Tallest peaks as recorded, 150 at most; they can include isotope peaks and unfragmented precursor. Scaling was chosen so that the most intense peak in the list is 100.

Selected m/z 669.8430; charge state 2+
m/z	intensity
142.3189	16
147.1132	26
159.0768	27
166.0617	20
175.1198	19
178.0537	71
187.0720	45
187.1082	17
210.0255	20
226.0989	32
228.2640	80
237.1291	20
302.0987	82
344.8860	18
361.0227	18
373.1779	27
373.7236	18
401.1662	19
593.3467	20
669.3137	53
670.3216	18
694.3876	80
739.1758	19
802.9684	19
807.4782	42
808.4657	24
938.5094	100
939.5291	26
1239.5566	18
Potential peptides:
1. DADVMITFASLR (confidence 99%)
Matched intensity: 44% | Bond coverage: 7 of 11 | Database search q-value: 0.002 | Precursor neutral mass: 1337.671 Da
Ion assignments:
- y8, 938.51
- b3, 302.10
- y6, 694.39
- b2, 187.07
- y7, 807.48
- a2, 159.08
- y5, 593.35
- b4, 401.17
- y1, 175.12

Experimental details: Origin (species): Temnothorax nylanderi. The sample was digested using trypsin. MS2 spectra: HCD, acquired on Q Exactive HF.